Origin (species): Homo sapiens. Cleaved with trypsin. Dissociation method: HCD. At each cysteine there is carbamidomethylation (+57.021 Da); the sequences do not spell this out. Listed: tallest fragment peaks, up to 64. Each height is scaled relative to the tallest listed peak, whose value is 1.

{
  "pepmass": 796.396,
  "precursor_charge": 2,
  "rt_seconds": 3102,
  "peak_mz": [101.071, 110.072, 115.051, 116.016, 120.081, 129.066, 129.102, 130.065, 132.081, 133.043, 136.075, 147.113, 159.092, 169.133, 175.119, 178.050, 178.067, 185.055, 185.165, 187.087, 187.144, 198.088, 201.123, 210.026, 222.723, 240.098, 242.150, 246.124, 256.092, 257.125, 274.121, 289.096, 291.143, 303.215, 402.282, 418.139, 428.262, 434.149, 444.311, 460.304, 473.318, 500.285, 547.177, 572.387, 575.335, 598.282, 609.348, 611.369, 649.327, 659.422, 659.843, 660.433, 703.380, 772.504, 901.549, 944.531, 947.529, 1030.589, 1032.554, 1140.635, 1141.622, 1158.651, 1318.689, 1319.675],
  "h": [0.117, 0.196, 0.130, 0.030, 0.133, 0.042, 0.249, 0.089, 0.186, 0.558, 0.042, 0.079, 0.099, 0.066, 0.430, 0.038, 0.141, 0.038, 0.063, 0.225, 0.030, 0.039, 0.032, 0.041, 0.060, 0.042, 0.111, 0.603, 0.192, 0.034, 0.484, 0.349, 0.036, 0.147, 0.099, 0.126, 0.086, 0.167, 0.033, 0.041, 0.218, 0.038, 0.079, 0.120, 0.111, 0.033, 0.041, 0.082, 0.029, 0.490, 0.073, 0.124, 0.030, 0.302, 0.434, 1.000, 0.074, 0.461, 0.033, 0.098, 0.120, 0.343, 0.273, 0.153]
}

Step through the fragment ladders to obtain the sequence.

With m/z 796.396 and charge 2+, the precursor has a neutral mass of 1590.777 Da.

y series, reading in from the C-terminus, initial value water plus a proton (19.018):
y1 175.119: +156.101 = R
y2 303.215: +128.096 = K
y3 402.282: +99.067 = V
y4 473.318: +71.036 = A
y5 572.387: +99.069 = V
y6 659.422: +87.035 = S
y7 772.504: +113.082 = L/I
y8 901.549: +129.045 = E
y9 1030.589: +129.040 = E
y10 1158.651: +128.062 = Q
y11 1318.689: +160.038 = C(+57.02)
How far from the last y ion to MH+? 273.10 = a gap that could be C(+57.02) + L/I, or S + W

b ladder from the N-terminus, baseline proton = 1.007:
b2 274.121: +273.114 = a gap that could be C(+57.02) + L/I, or S + W
b3 434.149: +160.028 = C(+57.02)

The steps fix [273.114]CQEELSVAVKR, where a mass stands for residues that they leave open. Mass does not tell L from I, so L stands for either.

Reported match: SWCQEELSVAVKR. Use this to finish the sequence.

273.114 = SW (calculated 273.111)
Peptide mass: 1590.782 Da (calculated).

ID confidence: 99%
Identified fragments:
mz,ion
246.12,a2+
133.04,imm. C(cam)
659.42,y6+
274.12,b2+
1030.59,y9+
901.55,y8+
175.12,y1+
289.10,int CQ
1158.65,y10+
772.50,y7+
1318.69,y11+
473.32,y4+
434.15,b3+
303.22,y2+
418.14,int CQE
1141.62,y10-NH3+
572.39,y5+
101.07,imm. Q
159.09,imm. W
402.28,y3+
1140.64,y10-H2O+
659.84,y11++
201.12,int LS